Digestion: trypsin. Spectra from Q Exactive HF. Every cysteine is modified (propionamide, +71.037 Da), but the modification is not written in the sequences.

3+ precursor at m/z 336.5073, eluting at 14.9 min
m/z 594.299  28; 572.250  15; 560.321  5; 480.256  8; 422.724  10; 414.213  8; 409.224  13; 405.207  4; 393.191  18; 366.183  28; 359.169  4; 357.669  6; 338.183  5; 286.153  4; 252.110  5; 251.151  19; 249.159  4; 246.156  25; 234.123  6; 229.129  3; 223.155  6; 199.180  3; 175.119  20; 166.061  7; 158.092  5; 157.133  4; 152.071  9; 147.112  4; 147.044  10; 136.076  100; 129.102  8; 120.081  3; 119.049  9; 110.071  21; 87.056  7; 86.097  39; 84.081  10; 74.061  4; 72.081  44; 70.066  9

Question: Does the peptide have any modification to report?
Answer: None to report.

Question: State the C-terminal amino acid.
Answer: The residue is arginine (R).

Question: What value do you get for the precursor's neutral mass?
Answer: Computed: 1006.500 Da. Method: (m/z − 1.00728) × 3.

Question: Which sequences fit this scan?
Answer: YLHNAYAR
Confidence in the match: 99%
Other candidates: -

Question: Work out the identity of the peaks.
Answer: 136.076 immonium Y | 86.097 immonium L/I | 366.183 y6^2 | 594.299 y5 | 246.156 y2 | 110.071 immonium H | 175.119 y1 | 251.151 internal-LH | 422.724 y7^2 | 414.213 b3 | 480.256 y4 | 87.056 immonium N | 223.155 internal-LH-28 | 357.669 y6-17^2 | 252.110 internal-HN | 158.092 y1-17 | 249.159 a2 | 229.129 y2-17